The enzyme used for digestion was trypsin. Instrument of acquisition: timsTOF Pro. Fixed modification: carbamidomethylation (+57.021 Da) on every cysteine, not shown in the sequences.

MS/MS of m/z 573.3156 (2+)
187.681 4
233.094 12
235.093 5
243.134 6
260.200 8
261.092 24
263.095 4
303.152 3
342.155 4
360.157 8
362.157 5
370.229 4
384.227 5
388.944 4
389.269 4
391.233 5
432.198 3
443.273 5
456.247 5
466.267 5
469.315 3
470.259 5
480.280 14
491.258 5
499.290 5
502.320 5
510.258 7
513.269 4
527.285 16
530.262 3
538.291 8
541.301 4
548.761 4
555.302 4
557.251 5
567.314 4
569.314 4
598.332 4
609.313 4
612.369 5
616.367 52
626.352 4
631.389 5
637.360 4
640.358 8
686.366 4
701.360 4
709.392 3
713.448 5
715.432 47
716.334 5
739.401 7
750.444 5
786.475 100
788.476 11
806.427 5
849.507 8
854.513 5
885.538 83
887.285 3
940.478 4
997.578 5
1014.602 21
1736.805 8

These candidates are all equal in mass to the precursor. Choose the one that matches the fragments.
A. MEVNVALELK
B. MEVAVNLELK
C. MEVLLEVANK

Candidate B, MEVAVNLELK.

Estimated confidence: confident, 99%
Annotated peaks: {"a2": 233.094, "int. LE": 243.134, "y2": 260.200, "b2": 261.092, "b3-18": 342.155, "b3": 360.157, "y8^2": 443.273, "int. VNLE": 456.247, "int. NLEL": 470.259, "y9-17^2": 499.290, "y4": 502.320, "b5": 530.262, "y5": 616.367, "y6": 715.432, "y7": 786.475, "y8": 885.538}